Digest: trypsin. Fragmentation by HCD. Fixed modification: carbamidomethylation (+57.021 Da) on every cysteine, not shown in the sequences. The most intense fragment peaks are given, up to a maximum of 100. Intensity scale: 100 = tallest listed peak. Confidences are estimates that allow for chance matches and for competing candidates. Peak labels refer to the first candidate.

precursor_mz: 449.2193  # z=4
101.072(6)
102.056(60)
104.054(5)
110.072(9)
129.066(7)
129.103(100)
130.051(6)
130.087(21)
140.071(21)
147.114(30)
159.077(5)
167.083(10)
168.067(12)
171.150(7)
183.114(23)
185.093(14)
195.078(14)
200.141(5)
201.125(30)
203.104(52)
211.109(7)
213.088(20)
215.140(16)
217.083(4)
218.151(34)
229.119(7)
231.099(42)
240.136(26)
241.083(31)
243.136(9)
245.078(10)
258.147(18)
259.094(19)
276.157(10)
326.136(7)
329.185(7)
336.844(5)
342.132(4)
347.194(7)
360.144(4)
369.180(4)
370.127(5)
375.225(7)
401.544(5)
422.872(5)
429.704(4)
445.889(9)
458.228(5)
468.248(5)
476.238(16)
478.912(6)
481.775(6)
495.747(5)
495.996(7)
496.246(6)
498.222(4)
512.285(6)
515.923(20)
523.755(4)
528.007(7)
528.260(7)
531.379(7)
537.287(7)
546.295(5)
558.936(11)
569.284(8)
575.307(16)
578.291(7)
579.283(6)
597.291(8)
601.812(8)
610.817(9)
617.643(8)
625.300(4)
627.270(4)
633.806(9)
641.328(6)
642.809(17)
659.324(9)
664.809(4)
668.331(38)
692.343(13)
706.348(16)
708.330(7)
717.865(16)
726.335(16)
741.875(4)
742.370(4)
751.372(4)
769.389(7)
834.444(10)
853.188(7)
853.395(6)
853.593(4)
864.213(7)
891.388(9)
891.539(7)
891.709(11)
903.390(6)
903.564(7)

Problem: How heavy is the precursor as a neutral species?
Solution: 1792.848 Da, where the mass equals 4 times (m/z − 1.00728).

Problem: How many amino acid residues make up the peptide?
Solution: Length: 15 residues.

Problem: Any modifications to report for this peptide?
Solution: No, none.

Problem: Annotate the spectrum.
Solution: y(1) +K = 147.11, y(2) +A = 218.15, y(3) +E = 347.19, y(4) +E = 476.24, y(5) +V = 575.31, y(6) +M = 706.35, y(7) +K = 834.44, y(8)²⁺ +K = 481.78, y(9)²⁺ +E = 546.30, y(10)²⁺ +E = 610.82, y(11)²⁺ +D = 668.33, y(11)³⁺ = 445.89, y(12)²⁺ +V = 717.87, y(12)³⁺ = 478.91, b(2) +TE = 231.10, b(3) +E = 360.14, y(1)-H2O = 129.10, y(1)-NH3 = 130.09, y(2)-H2O = 200.14, y(2)-NH3 = 201.13, y(3)-H2O = 329.19, y(4)-H2O = 458.23, y(9)-H2O²⁺ = 537.29, y(10)-H2O²⁺ = 601.81, y(11)-H2O²⁺ = 659.32, b(2)-H2O = 213.09, b(3)-H2O = 342.13, a(2) = 203.10, imm. E = 102.06, imm. M = 104.05

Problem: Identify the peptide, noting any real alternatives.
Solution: TEEVDEEKKMVEEAK
Confidence in the match: almost certain
Could also be: n/a

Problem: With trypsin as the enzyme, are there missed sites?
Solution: Yes, 2: after K8 and K9.